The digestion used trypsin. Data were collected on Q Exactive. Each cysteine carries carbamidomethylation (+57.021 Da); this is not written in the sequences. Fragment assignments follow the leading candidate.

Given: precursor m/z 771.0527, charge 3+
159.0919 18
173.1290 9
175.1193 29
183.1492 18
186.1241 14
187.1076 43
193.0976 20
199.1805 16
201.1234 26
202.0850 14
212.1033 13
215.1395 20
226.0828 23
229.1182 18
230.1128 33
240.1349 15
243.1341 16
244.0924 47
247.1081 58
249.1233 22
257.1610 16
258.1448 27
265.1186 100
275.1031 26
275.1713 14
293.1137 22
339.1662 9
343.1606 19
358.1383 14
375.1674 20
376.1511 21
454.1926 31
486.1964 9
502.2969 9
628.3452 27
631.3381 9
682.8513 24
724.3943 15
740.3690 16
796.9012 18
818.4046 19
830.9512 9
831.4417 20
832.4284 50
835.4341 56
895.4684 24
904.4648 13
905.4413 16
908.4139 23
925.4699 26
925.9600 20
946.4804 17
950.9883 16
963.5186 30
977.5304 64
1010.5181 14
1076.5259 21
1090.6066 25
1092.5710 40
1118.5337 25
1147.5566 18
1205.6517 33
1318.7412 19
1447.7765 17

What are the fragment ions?
275.17 y2 +QK, 502.30 y4 +NL, 631.34 y5 +E, 835.43 y7 +GF, 963.52 y8 +K, 1092.57 y9 +E, 1205.65 y10 +L, 1318.74 y11 +L, 1447.78 y12 +E, 724.39 y12 2+, 830.95 y14 2+ +NV, 895.47 y15 2+ +E, 293.11 b2 +EY, 905.44 b15 2+, 257.16 y2-H2O, 258.14 y2-NH3, 818.40 y7-NH3, 950.99 y16-NH3 2+, 275.10 b2-H2O, 376.15 b3-H2O, 265.12 a2, 343.16 int(ENV)

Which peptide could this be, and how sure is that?
  EYTQENVELLEKGFENLQK | 99%

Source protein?
C-1-tetrahydrofolate synthase, cytoplasmic (DPMN_089028, A0A9D4KVM2), residues 643 to 661.

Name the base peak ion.
The peak at m/z 265.1186 belongs to a2, i.e. the first 2 residues (EY), charge 1+, minus CO.